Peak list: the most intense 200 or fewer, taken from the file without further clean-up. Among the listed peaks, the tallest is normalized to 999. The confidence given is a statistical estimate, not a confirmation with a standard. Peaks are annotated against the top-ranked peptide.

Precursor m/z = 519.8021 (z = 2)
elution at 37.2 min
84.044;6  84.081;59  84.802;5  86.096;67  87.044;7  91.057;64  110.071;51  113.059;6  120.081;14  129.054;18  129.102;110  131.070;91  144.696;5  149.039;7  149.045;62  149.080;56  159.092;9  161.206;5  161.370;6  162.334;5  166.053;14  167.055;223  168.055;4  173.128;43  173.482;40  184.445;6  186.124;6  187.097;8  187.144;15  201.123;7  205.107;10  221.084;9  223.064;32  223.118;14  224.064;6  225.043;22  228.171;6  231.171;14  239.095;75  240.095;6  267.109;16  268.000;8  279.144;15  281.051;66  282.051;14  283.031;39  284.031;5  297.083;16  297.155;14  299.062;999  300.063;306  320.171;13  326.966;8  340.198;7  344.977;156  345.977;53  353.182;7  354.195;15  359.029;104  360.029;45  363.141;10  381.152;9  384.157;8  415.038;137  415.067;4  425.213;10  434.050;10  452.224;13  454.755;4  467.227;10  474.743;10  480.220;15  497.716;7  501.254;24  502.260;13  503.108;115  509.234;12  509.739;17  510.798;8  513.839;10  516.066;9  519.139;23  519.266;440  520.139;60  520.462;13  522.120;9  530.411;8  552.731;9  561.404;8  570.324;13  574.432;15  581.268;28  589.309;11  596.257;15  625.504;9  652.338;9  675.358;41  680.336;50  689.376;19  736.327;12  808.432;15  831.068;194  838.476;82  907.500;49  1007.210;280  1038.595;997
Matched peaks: 84.044 (E-H2O immonium), 84.081 (K-NH3 immonium), 86.096 (L/I immonium), 110.071 (H immonium), 173.128 (a2), 201.123 (b2), 231.171 (y2), 320.171 (b3-H2O), 467.227 (b4), 510.798 (parent-H2O++), 581.268 (b5), 652.338 (a6), 680.336 (b6), 808.432 (b7), 838.476 (y7), 907.500 (b8), 1038.595 (parent)
ID: SIHENVKVL (very likely)
Molecular formula: C46H79N13O14
Theoretical neutral mass: 1037.5869 Da
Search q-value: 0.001
Source protein: Nucleoporin p58/p45 (NUP58, Q9BVL2)
Protein positions: 405-413
Species: Homo sapiens
Observed mass: 1037.590 Da

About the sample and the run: organism=Homo sapiens. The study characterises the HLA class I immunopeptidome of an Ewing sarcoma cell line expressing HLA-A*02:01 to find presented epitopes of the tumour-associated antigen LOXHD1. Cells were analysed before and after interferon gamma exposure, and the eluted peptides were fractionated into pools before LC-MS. Sample conditions: run type: fraction series; strain: SK-N-MC expressing HLA-A*02:01; material: cells; health: Ewing sarcoma; treatment: untreated; extract: HLA class I peptides (bb7.2 immunoprecipitation); fraction: 7. The spectra come from peptides that were not subjected to protease digestion. Mass spectrometer used: Orbitrap Fusion.